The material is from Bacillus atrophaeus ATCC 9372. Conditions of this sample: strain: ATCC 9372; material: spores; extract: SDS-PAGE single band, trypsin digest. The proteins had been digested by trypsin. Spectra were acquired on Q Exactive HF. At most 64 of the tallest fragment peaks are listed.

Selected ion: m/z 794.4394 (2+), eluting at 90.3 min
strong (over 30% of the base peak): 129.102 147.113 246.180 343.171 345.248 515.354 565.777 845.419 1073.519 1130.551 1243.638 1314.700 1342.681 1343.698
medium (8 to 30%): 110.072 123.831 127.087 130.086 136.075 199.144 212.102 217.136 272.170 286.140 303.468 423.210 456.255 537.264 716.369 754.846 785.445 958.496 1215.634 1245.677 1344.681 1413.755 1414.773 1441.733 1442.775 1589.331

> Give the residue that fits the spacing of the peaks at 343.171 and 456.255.
Gap 113.084: leucine or isoleucine (L/I), residue mass 113.084.

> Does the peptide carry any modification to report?
None to report.

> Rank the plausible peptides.
  RADLPYEIDGIVVK (99%)

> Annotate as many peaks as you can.
y1-H2O 129.10
y1-NH3 130.09
Y immonium 136.08
y1 147.11
internal VV 199.14
y2 246.18
internal IDG 286.14
b3 343.17
y3 345.25
b7²⁺ 423.21
b4 456.26
y5 515.35
b9²⁺ 537.26
b10²⁺ 565.78
b6 716.37
b7 845.42
b8 958.50
b9 1073.52
b10 1130.55
a11 1215.63
b11 1243.64
a12 1314.70
b12 1342.68
y12-NH3 1343.70
y13-H2O 1413.76